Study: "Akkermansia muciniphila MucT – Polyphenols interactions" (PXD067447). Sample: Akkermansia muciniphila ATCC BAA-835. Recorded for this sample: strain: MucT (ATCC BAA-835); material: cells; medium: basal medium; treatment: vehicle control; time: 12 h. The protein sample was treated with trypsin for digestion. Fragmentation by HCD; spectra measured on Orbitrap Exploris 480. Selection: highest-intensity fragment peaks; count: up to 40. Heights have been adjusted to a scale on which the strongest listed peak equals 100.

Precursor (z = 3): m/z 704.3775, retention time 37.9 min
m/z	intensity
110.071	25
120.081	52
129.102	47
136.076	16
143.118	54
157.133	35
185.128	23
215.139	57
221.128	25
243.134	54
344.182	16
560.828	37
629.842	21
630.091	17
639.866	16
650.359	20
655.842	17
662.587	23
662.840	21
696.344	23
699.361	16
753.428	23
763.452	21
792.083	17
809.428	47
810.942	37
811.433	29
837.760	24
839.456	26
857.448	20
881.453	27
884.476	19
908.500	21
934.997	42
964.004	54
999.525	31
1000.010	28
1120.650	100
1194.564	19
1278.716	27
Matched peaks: 120.08 imm F, 129.10 y1-H2O, 136.08 imm Y, 215.14 a2, 243.13 b2, 344.18 b3, 560.83 y9++, 639.87 y11++, 650.36 y5, 753.43 y14++, 763.45 y6, 809.43 b15++, 810.94 y15++, 884.48 y16++, 935.00 y17++, 999.53 y18++, 1120.65 y9, 1278.72 y11
Peptide: IETFDGGLSAPFIIRYPSK
Conf.: secure
Elemental formula: C99H151N23O28; Matched intensity: 54%; Bonds covered: 10 of 18; From protein: Sulfatase (Amuc_0565, B2UPC5); Species: Akkermansia muciniphila; Observed mass: 2110.111 Da; Order not shown by the fragments: G6-L8, S9-A10, P11-I13, Y16-K19